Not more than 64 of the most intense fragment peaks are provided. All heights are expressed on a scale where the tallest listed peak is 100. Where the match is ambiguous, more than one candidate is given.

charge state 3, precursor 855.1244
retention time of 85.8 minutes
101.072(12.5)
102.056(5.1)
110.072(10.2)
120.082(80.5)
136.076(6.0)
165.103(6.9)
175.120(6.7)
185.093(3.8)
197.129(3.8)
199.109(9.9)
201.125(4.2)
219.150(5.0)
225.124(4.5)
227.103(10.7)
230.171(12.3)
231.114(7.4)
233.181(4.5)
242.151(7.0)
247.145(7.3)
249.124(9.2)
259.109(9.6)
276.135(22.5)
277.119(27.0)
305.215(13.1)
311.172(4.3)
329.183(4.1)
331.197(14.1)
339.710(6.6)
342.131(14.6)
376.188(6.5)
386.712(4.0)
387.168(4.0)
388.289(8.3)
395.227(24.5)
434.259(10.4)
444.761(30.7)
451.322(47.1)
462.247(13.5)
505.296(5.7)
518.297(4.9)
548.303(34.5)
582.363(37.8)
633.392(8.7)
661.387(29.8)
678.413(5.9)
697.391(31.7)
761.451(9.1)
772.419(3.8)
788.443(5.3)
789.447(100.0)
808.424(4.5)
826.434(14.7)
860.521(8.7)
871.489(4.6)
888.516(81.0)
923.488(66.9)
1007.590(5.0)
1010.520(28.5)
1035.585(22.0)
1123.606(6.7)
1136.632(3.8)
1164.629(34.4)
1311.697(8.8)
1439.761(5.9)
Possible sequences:
1. [TMTpro]-ENLQVFEFQLSPEDMK[TMTpro] at M+1, good
PTMs: a TMTpro tag on the N-terminus and a TMTpro tag on K16
Elemental formula: C103[13C]14H182N22[15N]4O35S
Intensity explained: 83%
Bonds covered: 15 of 15
Assignments: Q immonium (101.07), E immonium (102.06), F immonium (120.08), internal SP (185.09), internal PE-CO (199.11), internal LS (201.13), internal VF-CO (219.15), internal PE (227.10), internal LQ (242.15), internal VF (247.15), internal FE-CO (249.12), internal FE-H2O (259.11), internal FQ (276.14), internal FE (277.12), cleaved tag (305.22), internal QLS-H2O (311.17), internal QLS (329.18), internal PED (342.13), internal VFE (376.19), b1 (434.26), y1 (451.32), y5++ (462.25), b2 (548.30), y2 (582.36), a3 (633.39), b3 (661.39), y3 (697.39), a4 (761.45), b4-NH3 (772.42), b4 (789.45), y4-H2O (808.42), y4 (826.43), a5 (860.52), b5-NH3 (871.49), b5 (888.52), y5 (923.49), a6 (1007.59), y6 (1010.52), b6 (1035.59), y7 (1123.61), a7 (1136.63), b7 (1164.63), b8 (1311.70), b9 (1439.76)

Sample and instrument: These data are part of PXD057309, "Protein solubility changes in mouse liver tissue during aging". The biological source of the sample is Mus musculus. Cleavage enzyme: trypsin. Instrument: Orbitrap Exploris 480, HCD.